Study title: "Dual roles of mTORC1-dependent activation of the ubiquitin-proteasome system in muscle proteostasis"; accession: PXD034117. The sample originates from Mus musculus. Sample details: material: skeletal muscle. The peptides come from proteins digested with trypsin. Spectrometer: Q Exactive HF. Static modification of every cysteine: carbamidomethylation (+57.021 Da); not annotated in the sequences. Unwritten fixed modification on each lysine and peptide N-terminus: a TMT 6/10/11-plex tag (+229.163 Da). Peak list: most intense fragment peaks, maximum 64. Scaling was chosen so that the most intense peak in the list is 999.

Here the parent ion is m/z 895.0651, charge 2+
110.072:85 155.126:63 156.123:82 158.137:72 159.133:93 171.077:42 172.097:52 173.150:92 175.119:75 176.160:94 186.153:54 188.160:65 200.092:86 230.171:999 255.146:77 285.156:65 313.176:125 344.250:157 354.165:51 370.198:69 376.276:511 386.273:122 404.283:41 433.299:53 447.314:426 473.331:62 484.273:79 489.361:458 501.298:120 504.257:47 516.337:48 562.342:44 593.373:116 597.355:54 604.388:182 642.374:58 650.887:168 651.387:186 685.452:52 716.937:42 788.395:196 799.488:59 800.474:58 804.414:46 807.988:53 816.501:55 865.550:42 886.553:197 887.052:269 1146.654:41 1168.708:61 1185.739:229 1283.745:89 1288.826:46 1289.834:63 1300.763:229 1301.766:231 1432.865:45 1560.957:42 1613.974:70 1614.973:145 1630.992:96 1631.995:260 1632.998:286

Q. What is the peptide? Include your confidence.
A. RDLVKDDIK (firm)

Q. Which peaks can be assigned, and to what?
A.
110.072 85 none
155.126 63 none
156.123 82 none
158.137 72 none
159.133 93 none
171.077 42 none
172.097 52 none
173.150 92 none
175.119 75 none
176.160 94 none
186.153 54 none
188.160 65 none
200.092 86 none
230.171 999 intact tag
255.146 77 none
285.156 65 none
313.176 125 none
344.250 157 none
354.165 51 none
370.198 69 none
376.276 511 y1
386.273 122 b1
404.283 41 none
433.299 53 none
447.314 426 none
473.331 62 none
484.273 79 b2-NH3
489.361 458 y2
501.298 120 b2
504.257 47 none
516.337 48 none
562.342 44 none
593.373 116 b6++
597.355 54 b3-NH3
604.388 182 y3
642.374 58 b7-NH3++
650.887 168 b7++
651.387 186 b7++ M+1
685.452 52 none
716.937 42 none
788.395 196 none
799.488 59 none
800.474 58 none
804.414 46 none
807.988 53 none
816.501 55 none
865.550 42 none
886.553 197 prec-NH3++
887.052 269 prec-NH3++ M+1
1146.654 41 none
1168.708 61 b6-NH3
1185.739 229 b6
1283.745 89 b7-NH3
1288.826 46 y7
1289.834 63 y7 M+1
1300.763 229 b7
1301.766 231 b7 M+1
1432.865 45 none
1560.957 42 none
1613.974 70 none
1614.973 145 none
1630.992 96 none
1631.995 260 none
1632.998 286 none

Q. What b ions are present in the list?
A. b1, b2, b6 and b7.

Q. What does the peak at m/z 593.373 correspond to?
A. Ion b6++ is the peak at m/z 593.373: the first 6 residues (RDLVKD), charge 2+.

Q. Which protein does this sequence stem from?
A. Pyruvate dehydrogenase protein X component, mitochondrial (Pdhx, Q8BKZ9), residues 317 to 325.

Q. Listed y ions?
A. y1, y2, y3 and y7.